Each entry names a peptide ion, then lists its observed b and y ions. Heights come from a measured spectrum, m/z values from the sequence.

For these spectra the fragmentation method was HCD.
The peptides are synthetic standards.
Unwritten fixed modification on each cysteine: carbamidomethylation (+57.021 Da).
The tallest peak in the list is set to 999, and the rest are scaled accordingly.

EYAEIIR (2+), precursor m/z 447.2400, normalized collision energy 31
175.119 156 y1
265.668 14 y4++
288.203 310 y2
293.113 399 b2
301.187 1 y5++
364.150 92 b3
401.287 5 y3
493.193 1 b4
530.330 239 y4
601.367 999 y5
606.277 1 b5

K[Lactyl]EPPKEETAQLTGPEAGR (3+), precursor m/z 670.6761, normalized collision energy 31
175.119 938 y1
232.140 91 y2
265.140 104 y5++
303.178 285 y3
330.166 999 b2
344.175 81 y7++
427.219 330 b3
432.220 65 y4
455.729 97 b7++
500.265 11 y10++
506.253 60 b8++
524.271 261 b4
529.273 470 y5
541.772 23 b9++
586.294 548 y6
615.310 64 y12++
687.342 633 y7
792.405 46 y15++
800.426 255 y8
840.931 497 y16++
910.452 84 b7
928.485 140 y9
999.522 43 y10
1082.536 89 b9
1100.569 49 y11
1210.595 63 b10

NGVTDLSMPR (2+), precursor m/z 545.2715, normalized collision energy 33
172.072 398 b2
175.119 94 y1
271.140 288 b3
272.172 115 y2
302.168 5 y5++
372.188 10 b4
403.212 71 y3
410.205 8 y7++
487.215 7 b5
490.244 251 y4
603.328 380 y5
718.355 257 y6
819.403 999 y7
918.471 86 y8
975.493 60 y9

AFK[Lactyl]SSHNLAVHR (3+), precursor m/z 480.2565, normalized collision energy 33
175.119 742 y1
219.113 146 b2
312.178 488 y2
411.246 316 y3
419.229 246 b3
423.738 305 y7++
482.283 643 y4
510.770 583 y9++
595.367 432 y5
610.828 820 y10++
684.363 302 y11++
709.410 999 y6
933.501 192 y8

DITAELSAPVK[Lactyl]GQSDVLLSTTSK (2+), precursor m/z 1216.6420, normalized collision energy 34
147.113 262 y1
229.118 423 b2
330.166 432 b3
401.203 449 b4
523.272 400 y5
530.246 559 b5
636.356 487 y6
749.440 430 y7
848.509 454 y8
1235.648 767 y12
1631.885 999 y15

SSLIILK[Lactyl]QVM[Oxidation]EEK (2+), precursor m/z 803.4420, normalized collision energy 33
147.113 128 y1
175.071 78 b2
276.155 91 y2
288.155 999 b3
401.239 741 b4
405.198 100 y3
478.295 48 b8++
490.242 29 y7++
514.324 242 b5
546.784 51 y8++
552.233 374 y4
601.347 17 b10++
603.326 26 y9++
627.408 39 b6
651.302 300 y5
779.360 384 y6
827.524 22 b7
979.477 648 y7
1054.651 10 b9
1092.561 752 y8
1205.645 682 y9
1318.729 127 y10

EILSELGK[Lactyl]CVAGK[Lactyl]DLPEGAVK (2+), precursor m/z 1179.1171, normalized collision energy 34
147.113 253 y1
243.134 625 b2
374.240 454 y4
600.335 999 y6
713.419 464 y7
1085.584 439 y10
1156.621 341 y11

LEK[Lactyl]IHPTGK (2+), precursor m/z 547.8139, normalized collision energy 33
147.113 70 y1
204.134 205 y2
243.134 200 b2
270.150 4 y5++
305.182 160 y3
326.692 4 y6++
347.200 5 b5++
402.235 999 y4
426.751 189 y7++
443.250 547 b3
446.250 3 b7++
491.272 124 y8++
539.294 342 y5
556.334 63 b4
652.378 302 y6
693.393 159 b5
790.446 9 b6
852.494 638 y7
891.493 24 b7
948.515 20 b8
981.536 321 y8

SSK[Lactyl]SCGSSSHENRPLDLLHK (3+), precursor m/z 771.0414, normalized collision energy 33
147.113 481 y1
175.071 257 b2
284.172 668 y2
375.187 728 b3
397.256 178 y3
462.219 243 b4
510.340 385 y4
729.894 195 y12++
773.410 265 y13++
816.926 244 y14++
845.437 999 y15++

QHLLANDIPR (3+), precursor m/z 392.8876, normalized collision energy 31
136.589 47 y2++
175.119 576 y1
193.132 15 y3++
246.650 22 b4++
266.125 117 b2
272.172 999 y2
282.169 22 b5++
307.666 22 y5++
379.209 274 b3
385.256 217 y3
396.704 21 b7++
492.293 130 b4
500.283 240 y4
563.330 43 b5
614.326 121 y5
677.373 17 b6
685.363 15 y6
792.400 61 b7
905.484 5 b8

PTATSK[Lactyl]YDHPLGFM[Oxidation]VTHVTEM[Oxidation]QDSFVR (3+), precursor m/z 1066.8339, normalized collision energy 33
175.119 649 y1
199.108 369 b2
312.161 999 y5++
371.193 145 b4
623.315 196 y5
898.409 287 y7
986.467 231 b17++
1227.567 599 y10
1340.648 567 b12

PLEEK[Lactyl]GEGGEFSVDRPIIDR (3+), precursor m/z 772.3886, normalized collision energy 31
175.119 730 y1
211.144 591 b2
290.146 63 y2
340.187 192 b3
385.238 142 y6++
456.719 40 b8++
469.229 107 b4
516.314 32 y4
535.801 18 y9++
609.336 222 y10++
613.367 40 y5
726.367 40 b6
730.878 139 y13++
769.468 44 y6
773.849 14 b14++
795.400 122 y14++
823.910 860 y15++
851.900 124 b15++
855.409 29 b7
912.431 999 b8
923.968 421 y16++
988.490 290 y17++
1013.510 78 b18++
1053.011 518 y18++
1070.595 51 y9
1071.023 54 b19++
1109.553 101 y19++
1217.664 41 y10
1245.563 7 b11

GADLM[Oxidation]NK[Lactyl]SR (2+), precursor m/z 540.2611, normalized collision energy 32
129.066 466 b2
175.119 544 y1
244.093 638 b3
262.151 512 y2
357.177 147 b4
362.176 134 y5++
418.718 130 y6++
462.267 240 y3
476.232 206 y7++
511.750 4 y8++
576.310 999 y4
618.255 44 b6
723.345 761 y5
836.429 120 y6
951.456 156 y7

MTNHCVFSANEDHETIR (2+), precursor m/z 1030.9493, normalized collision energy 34
175.119 165 y1
389.251 228 y3
484.197 225 b4
644.228 356 b5
655.352 999 y5
743.296 159 b6
770.379 190 y6
857.884 199 y14++
1013.465 355 y8
1084.502 262 y9
1171.534 575 y10
1318.602 926 y11
1417.671 580 y12
1577.701 504 y13